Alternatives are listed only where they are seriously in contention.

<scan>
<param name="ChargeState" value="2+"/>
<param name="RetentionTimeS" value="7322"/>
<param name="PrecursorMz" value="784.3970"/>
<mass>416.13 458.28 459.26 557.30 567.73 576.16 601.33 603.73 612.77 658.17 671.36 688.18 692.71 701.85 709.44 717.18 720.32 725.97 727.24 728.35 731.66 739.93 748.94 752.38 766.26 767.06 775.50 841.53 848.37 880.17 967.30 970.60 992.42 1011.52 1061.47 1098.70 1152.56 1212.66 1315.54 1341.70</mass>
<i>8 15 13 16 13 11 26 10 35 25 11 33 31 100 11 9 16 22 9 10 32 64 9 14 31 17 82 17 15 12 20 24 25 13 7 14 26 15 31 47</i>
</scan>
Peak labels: 727.24 y6; 1011.52 y9 +GNI; 612.77 y11++ +LV; 458.28 b2 +[+229.1629]-DL; 557.30 b3 +V; 728.35 b5 +GN; 841.53 b6 +I; 970.60 b7 +E; 1098.70 b8 +Q; 1212.66 b9 +N; 1341.70 b10 +E; 739.93 b11++ +H; 775.50 p-H2O++
Hits:
#1 [+229.1629]-DLVGNIEQNEHA [0.99]
Mass error: -3.0 ppm | Share of listed intensity explained: 39% | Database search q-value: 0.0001 | From protein: Macrophage mannose receptor 1 (Mrc1, D3ZD31) | Position in protein: 1450-1461 | Species: Rattus norvegicus | Observed mass: 1566.779 Da | Order not fixed by the main ion series: G4-N5

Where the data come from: The origin of the sample is Rattus norvegicus. Sample details: strain: Han Wistar (RjHan:WI); time: 12 weeks on diet; diet: CDAA and CSAA animals mixed in one TMT plex. Proteins were digested with trypsin. MS2 spectra: CID, acquired on Orbitrap Fusion Lumos. Expect fragment mass errors of up to 0.5 m/z.